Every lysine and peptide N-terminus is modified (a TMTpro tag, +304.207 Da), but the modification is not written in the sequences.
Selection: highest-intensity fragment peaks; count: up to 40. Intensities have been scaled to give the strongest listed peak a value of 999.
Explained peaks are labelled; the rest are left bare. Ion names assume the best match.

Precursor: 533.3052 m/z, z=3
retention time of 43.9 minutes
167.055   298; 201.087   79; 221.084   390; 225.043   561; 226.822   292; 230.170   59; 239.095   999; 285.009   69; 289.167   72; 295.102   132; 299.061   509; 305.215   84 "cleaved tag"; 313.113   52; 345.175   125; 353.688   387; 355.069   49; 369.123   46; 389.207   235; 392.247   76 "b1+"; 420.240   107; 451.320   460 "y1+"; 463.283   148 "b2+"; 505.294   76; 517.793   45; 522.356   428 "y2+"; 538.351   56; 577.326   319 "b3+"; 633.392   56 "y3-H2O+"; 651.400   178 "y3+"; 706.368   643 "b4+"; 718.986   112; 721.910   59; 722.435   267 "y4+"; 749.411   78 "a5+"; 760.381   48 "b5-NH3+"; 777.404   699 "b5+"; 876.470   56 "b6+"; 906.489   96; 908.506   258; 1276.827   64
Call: SANEAVAEAK (prob. 0.99)
Calculated mass: 1596.8968 Da; Explained intensity: 40%; Backbone bonds with an ion: 9 of 9; Protein match: Chaperone protein DnaK (dnaK, Q6MNF8)

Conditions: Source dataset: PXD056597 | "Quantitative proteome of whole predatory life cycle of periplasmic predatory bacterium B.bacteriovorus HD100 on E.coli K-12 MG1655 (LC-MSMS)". Material from Bdellovibrio bacteriovorus HD100 was analysed. Experimental condition: strain: HD100 and K-12 MG1655; material: cell pellet; genotype: wild type; medium: Ca/HEPES buffer. The protease here was trypsin. Data were collected on Orbitrap Fusion Lumos.